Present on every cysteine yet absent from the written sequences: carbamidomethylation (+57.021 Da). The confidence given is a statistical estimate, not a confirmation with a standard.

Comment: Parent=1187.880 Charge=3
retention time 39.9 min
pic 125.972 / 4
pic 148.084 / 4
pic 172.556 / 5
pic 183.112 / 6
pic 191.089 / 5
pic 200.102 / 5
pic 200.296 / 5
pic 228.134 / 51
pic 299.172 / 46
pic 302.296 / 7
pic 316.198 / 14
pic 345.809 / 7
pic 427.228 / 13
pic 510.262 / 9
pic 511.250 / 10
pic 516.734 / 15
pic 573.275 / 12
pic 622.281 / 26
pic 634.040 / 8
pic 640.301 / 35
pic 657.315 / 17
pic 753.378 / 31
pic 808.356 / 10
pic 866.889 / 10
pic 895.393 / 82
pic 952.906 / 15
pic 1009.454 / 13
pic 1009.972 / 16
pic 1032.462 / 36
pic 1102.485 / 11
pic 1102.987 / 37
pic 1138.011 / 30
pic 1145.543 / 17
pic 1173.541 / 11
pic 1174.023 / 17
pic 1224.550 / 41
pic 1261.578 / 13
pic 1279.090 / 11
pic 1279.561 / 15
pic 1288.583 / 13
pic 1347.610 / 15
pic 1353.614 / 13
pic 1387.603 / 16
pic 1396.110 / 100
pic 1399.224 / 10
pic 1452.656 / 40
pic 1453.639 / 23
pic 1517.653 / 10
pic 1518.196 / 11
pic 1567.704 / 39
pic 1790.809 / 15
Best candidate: LNAQTEISEQTAAGELDGGNDVSDLHSSEETNTK with an M+1 precursor [0.90]
Modified residues: none | Intensity explained: 76% | Neutral mass: 3560.618 Da (M+1 peak) | Order taken from the database: L1-N2, T5-E6, S8-T11, G14-E15, D17-G18, G19-V22, S23-D24, S28-K34
Annotated peaks:
internal AQ	200.102
b2	228.134
b3	299.172
b4	427.228
b5-H2O	510.262
b5-NH3	511.250
y9 2+	516.734
y10 2+	573.275
y11-NH3 2+	622.281
b6-NH3	640.301
b6	657.315
b7-NH3	753.378
y7	808.356
y16 2+	866.889
y8	895.393
y18 2+	952.906
y19 2+	1009.454
y9	1032.462
y21 2+	1102.485
y21 2+ 13C	1102.987
y22 2+	1138.011
y10	1145.543
y23 2+	1173.541
y25-H2O 2+	1279.090
y25-NH3 2+	1279.561
y12	1347.610
y27-NH3 2+	1387.603
y27 2+	1396.110
y28 2+	1452.656
y30 2+	1567.704

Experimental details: The sample was prepared from Homo sapiens. Proteins were subjected to digestion with trypsin. Fragmented using HCD.